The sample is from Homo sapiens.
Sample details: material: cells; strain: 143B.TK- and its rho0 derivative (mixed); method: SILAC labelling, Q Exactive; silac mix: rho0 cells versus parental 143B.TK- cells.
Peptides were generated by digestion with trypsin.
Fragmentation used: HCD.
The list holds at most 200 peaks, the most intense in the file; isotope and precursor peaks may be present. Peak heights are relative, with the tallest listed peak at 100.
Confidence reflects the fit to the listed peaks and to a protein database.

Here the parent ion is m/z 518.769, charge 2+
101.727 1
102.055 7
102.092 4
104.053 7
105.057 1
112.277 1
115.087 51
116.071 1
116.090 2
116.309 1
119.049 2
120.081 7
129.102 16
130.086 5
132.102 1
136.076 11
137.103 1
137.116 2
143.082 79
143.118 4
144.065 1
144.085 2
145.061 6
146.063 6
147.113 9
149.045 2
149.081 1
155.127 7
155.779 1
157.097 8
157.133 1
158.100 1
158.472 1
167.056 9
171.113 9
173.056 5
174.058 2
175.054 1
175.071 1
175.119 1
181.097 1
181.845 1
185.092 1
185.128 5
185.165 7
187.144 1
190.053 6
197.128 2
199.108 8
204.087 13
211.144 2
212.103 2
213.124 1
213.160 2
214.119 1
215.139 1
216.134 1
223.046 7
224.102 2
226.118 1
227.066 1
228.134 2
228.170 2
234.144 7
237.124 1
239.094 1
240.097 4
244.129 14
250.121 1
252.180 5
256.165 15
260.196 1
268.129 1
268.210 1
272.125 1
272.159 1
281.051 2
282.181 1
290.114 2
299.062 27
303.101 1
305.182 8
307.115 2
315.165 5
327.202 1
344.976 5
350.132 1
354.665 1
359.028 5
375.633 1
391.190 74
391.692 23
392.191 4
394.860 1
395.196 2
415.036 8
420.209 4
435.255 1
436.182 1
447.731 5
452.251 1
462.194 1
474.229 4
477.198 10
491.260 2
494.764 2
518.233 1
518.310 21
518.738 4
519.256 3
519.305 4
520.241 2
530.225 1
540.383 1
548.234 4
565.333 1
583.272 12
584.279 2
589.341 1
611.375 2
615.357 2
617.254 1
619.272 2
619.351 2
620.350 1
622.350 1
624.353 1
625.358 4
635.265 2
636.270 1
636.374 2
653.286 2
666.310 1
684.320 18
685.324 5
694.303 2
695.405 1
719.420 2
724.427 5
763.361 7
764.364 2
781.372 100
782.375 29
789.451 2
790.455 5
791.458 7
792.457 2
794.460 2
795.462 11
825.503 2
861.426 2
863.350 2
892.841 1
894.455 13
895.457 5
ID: [Carbamyl]-VLPTYDASK
Chance of being right: 99%
Modified residues: carbamylation on the N-terminus
Elemental formula: C46H73N11O16
Calculated monoisotopic mass: 1035.5237 Da
Matched intensity: 60%
Bond coverage: 8 of 8
Protein match: Filamin-B (FLNB, O75369)
Position in protein: 1511-1519
Protein's organism: Homo sapiens
Neutral mass: 1035.523 Da
Marked peaks: 115.09 (a1), 116.09 (a1 isotope), 129.10 (y1-18), 130.09 (y1-17), 136.08 (Imm-Y), 143.08 (b1), 144.09 (b1 isotope), 147.11 (y1), 171.11 (PT-28 internal), 181.10 (PT-18 internal), 199.11 (PT internal), 211.14 (LP internal), 216.13 (y2-18), 228.17 (a2), 234.14 (y2), 256.17 (b2), 305.18 (y3), 350.13 (YDA internal), 391.19 (y7^2+), 391.69 (y7^2+ isotope), 392.19 (y7^2+ 2nd isotope), 420.21 (y4), 447.73 (y8^2+), 477.20 (PTYD internal), 548.23 (PTYDA internal), 583.27 (y5), 584.28 (y5 isotope), 635.27 (PTYDAS internal), 636.27 (PTYDAS internal isotope), 666.31 (y6-18), 684.32 (y6), 685.32 (y6 isotope), 763.36 (y7-18), 764.36 (y7-18 isotope), 781.37 (y7), 782.38 (y7 isotope), 894.46 (y8), 895.46 (y8 isotope)